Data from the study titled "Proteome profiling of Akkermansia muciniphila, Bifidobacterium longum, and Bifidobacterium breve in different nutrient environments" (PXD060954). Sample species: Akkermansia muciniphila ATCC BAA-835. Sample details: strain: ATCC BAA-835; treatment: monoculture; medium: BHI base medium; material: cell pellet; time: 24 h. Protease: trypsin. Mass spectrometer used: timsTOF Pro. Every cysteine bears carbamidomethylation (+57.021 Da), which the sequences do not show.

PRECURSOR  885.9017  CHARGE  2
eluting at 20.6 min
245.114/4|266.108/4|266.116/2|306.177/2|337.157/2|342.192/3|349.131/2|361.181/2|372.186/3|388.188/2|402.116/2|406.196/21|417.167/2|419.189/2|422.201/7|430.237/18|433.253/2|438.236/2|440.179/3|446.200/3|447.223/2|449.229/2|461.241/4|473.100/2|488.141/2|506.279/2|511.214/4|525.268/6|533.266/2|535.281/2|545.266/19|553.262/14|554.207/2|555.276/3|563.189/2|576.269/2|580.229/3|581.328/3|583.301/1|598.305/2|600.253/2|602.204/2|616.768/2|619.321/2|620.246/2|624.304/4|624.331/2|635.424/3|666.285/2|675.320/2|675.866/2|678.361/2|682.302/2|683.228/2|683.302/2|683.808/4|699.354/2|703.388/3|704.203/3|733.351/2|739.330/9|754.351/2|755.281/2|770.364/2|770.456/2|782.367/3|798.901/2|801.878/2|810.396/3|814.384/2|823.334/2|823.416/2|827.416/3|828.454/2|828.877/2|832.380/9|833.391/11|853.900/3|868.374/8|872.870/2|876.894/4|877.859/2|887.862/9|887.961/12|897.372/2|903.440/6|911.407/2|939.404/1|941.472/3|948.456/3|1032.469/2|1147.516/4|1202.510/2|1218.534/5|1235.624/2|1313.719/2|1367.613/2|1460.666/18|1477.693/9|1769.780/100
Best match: YELFADEATWDPASR (prob. 0.99)
Precursor error: -0.5 ppm | Share of listed intensity explained: 34% | Protein match: Permease YjgP/YjgQ family protein (Amuc_1510, B2UL58) | Residues: 196-210 | Taxon: Akkermansia muciniphila | Order not fixed by the main ion series: Y1-L3, T9-W10, P12-R15
Peak annotations: 388.188 (b3-H2O+); 406.196 (b3+); 430.237 (y4+); 447.223 (internal-LFAD); 461.241 (internal-ELFA); 525.268 (a4+); 545.266 (y5+); 553.262 (b4+); 624.304 (b5+); 683.302 (y12++); 739.330 (b6+); 814.384 (y7-H2O+); 832.380 (y7+); 868.374 (b7+); 876.894 (precursor-H2O++); 903.440 (y8+); 911.407 (a8+); 939.404 (b8+); 1032.469 (y9+); 1147.516 (y10+); 1218.534 (y11+); 1460.666 (y13-H2O+)